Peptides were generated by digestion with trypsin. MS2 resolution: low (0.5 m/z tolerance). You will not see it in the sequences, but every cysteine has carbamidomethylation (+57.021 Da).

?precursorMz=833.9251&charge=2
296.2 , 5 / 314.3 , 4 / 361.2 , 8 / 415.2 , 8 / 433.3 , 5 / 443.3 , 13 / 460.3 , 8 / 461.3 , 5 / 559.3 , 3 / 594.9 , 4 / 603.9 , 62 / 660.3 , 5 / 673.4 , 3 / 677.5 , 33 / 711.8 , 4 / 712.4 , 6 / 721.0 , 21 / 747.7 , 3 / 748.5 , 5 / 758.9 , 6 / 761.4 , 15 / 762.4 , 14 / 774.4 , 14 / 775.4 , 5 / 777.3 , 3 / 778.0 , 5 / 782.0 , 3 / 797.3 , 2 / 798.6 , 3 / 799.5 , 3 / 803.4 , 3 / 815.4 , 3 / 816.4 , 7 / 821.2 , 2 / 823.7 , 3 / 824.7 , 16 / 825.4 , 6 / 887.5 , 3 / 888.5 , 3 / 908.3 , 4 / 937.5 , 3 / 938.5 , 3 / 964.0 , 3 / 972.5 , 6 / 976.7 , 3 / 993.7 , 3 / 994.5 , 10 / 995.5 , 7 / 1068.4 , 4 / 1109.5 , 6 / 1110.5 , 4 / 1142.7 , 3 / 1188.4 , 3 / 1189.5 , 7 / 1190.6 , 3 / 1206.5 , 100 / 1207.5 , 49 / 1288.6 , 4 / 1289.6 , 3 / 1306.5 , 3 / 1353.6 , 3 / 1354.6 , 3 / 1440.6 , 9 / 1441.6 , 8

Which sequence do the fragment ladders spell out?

Precursor neutral mass is 1665.836 Da (m/z 833.9251, charge state 2+).

From a start of water plus a proton (19.018), the y ions read from the C-terminal end:
y(n) 361.2: +342.2 = maybe R + W; order not shown
y(n) 460.3: +99.1 = V
y(n) 559.3: +99.0 = V
y(n) 660.3: +101.0 = T
y(n) 774.4: +114.1 = N
y(n) 937.5: +163.1 = Y
y(n) 994.5: +57.0 = G
y(n) 1109.5: +115.0 = D
y(n) 1206.5: +97.0 = P
y(n) 1353.6: +147.1 = F
y(n) 1440.6: +87.0 = S
Delta mass, final y ion to intact peptide (MH+): 226.2 = maybe E + P, or L/I + L/I; order not shown

b ladder as read from the N-terminus, with a proton (1.007) as the base:
b(n) 314.3: +313.3 = an unresolved gap
b(n) 673.4: +359.1 = an unresolved gap
b(n) 1306.5: +633.1 = an unresolved gap
Whole peptide (MH+, less water) minus the last b ion: 342.3 = maybe R + W; order not shown

What the steps support is [226.2]SFPDGYNTVV[342.2]; they leave the rest open.

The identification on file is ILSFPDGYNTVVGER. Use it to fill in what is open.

IL accounts for the 226.2 gap (calc. 226.168).
GER accounts for the 342.2 gap (calc. 342.165).
Peptide mass: 1665.836 Da (calculated).

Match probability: 99%
Annotated peaks:
296.2 b3-H2O
314.3 b3
361.2 y3
433.3 a4
443.3 b4-H2O
460.3 y4
559.3 y5
603.9 y11²⁺
660.3 y6
673.4 b6
677.5 y12²⁺
712.4 b7-H2O
721.0 y13²⁺
774.4 y7
775.4 y7 isotope
824.7 p-H2O²⁺
937.5 y8
994.5 y9
995.5 y9 isotope
1109.5 y10
1110.5 y10 isotope
1206.5 y11
1288.6 b12-H2O
1306.5 b12
1353.6 y12
1354.6 y12 isotope
1440.6 y13
1441.6 y13 isotope